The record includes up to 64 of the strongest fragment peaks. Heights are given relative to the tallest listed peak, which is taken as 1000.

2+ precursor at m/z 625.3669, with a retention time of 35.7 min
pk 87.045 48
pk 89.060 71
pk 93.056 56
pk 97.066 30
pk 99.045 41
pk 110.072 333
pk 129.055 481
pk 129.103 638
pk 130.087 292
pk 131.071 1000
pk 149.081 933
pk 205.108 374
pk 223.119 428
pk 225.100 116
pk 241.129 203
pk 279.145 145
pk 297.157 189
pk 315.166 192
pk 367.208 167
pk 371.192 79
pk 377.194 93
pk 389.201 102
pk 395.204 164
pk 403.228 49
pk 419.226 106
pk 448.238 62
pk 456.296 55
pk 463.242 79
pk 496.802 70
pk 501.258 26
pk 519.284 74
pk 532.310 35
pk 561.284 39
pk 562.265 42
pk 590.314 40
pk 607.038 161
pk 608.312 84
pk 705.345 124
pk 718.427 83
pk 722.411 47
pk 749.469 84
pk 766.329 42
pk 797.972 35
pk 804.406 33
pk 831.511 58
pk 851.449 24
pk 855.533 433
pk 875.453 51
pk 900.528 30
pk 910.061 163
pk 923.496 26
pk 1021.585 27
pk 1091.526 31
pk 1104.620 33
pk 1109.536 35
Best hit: GLSHPILISANK
Chance of being right: 90%
Other candidates: none found
Explained intensity: 32%; Bonds covered: 4 of 11; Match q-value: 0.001; Protein: Glideosome-associated connector (PF3D7_1361800, A0A5K1K8J3); Protein's organism: Plasmodium falciparum; Observed mass: 1248.719 Da; Order taken from the database: G1-S3, P5-L7, S9-K12
Peak identities: imm(H) at 110.072 | y1-18 at 129.103 | y1-17 at 130.087 | y3-17 at 315.166 | a4 at 367.208 | b4-18 at 377.194 | b4 at 395.204 | y4 at 419.226 | y9(2+) at 496.802 | y5 at 532.310 | b7 at 718.427 | b8 at 831.511 | y8 at 855.533 | b9-18 at 900.528

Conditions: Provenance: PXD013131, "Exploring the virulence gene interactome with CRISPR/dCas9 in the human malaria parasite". The sample analysed here came from Plasmodium falciparum 3D7. Sample details: strain: 3D7. The enzyme used for digestion was trypsin. Measured on Q Exactive HF-X (HCD).